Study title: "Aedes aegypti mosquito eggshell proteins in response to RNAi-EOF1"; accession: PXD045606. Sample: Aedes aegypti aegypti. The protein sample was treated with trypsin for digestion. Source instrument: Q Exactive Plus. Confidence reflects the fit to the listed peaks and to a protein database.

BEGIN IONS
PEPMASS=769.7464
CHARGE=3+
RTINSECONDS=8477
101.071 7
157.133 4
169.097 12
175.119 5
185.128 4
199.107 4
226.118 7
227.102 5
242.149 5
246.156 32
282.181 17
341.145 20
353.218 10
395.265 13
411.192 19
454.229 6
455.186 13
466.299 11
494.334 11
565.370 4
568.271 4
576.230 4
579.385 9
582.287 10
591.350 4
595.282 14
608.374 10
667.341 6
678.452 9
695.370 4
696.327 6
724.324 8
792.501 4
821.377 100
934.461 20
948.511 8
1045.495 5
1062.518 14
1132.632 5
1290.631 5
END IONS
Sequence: LAPAILVNPQDIQLPESFDAR (confidence 99%)
Modified residues: none
Chemical formula: C104H167N27O32
Calculated monoisotopic mass: 2306.2270 Da
Error: -4.2 ppm
Bond coverage: 16 of 20
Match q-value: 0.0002
Observed mass: 2306.217 Da
Order taken from the database: L1-A2, P9-Q10, S17-D19
Fragment annotation: y1 (175.119); y2 (246.156); y5 (595.282); y6 (724.324); y7 (821.377); y7++ (411.192); y8 (934.461); y9 (1062.518); y11 (1290.631); b2 (185.128); b3 (282.181); b4 (353.218); b5 (466.299); b6 (579.385); b7 (678.452); b8 (792.501); b11 (1132.632); y9-NH3 (1045.495); a2 (157.133); internal AP (169.097); internal PE-CO (199.107); internal PQ (226.118); internal PE (227.102); internal IQ (242.149); internal PQD (341.145); internal PAIL (395.265); internal PQDI (454.229); internal NPQD (455.186); internal PAILV (494.334); internal PESFD (576.230); internal PQDIQ (582.287); internal PAILVN (608.374); internal PQDIQL (695.370); imm Q (101.071)